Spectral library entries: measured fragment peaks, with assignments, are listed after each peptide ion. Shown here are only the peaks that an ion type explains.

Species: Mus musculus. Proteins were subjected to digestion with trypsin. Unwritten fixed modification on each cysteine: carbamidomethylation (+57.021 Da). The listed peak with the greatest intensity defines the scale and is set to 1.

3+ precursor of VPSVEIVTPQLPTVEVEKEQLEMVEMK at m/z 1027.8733
101.072 [0.13] [Imm-Q]
129.102 [0.26] [y1-H2O]
147.113 [0.19] [y1]
169.133 [0.23] [a2]
185.092 [0.19] [internal PS]
197.128 [0.27] [b2]
226.118 [0.48] [internal PQ]
229.118 [0.13] [internal VE]
266.150 [0.40] [b3-H2O]
278.153 [0.31] [y2]
284.160 [0.47] [b3]
327.168 [0.12] [internal TPQ]
339.203 [0.42] [internal PQL]
342.203 [0.14] [internal VEI]
355.234 [0.15] [a4]
365.219 [0.16] [b4-H2O]
383.229 [0.17] [b4]
389.183 [0.14] [y3-H2O]
407.194 [0.19] [y3]
413.203 [0.67] [internal PSVE]
427.218 [0.12] [internal PTVE]
440.252 [0.18] [internal TPQL]
484.280 [0.10] [a5]
506.264 [0.13] [y4]
512.272 [0.47] [b5]
526.285 [0.57] [internal PSVEI]
597.360 [0.25] [a6]
607.347 [0.12] [b6-H2O]
625.356 [0.63] [b6]
637.300 [0.18] [y5]
724.422 [0.22] [b7]
807.464 [0.14] [b8-H2O]
825.472 [0.19] [b8]
959.979 [0.50] [y16^2]
1007.490 [0.11] [y8]
1016.518 [0.20] [y17^2]
1050.587 [0.11] [b10]
1129.082 [1.00] [y19^2]
1136.534 [0.14] [y9]
1163.662 [0.11] [b11]
1179.605 [0.46] [y20^2]
1229.137 [0.29] [y21^2]
1264.635 [0.14] [y10]
1285.683 [0.12] [y22^2]
1492.740 [0.13] [y12]
1918.963 [0.34] [y16]
Conf.: very strong

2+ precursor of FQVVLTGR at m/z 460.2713
101.071 [0.06] [Imm-Q]
112.087 [0.03] [Imm-R-NH3]
120.081 [1.00] [Imm-F]
158.092 [0.04] [y1-NH3]
159.076 [0.04] [internal TG]
175.119 [0.16] [y1]
187.144 [0.03] [internal LT-CO]
197.128 [0.03] [internal LT-H2O]
215.138 [0.06] [internal LT]
232.139 [0.03] [y2]
259.108 [0.12] [b2-NH3]
276.134 [0.35] [b2]
316.163 [0.05] [y3-NH3]
333.187 [0.07] [y3]
375.202 [0.05] [b3]
377.733 [0.06] [y7-H2O^2]
429.244 [0.03] [y4-NH3]
446.272 [0.17] [y4]
545.340 [0.34] [y5]
644.409 [0.68] [y6]
755.436 [0.12] [y7-NH3]
772.459 [0.04] [y7]
Conf.: very strong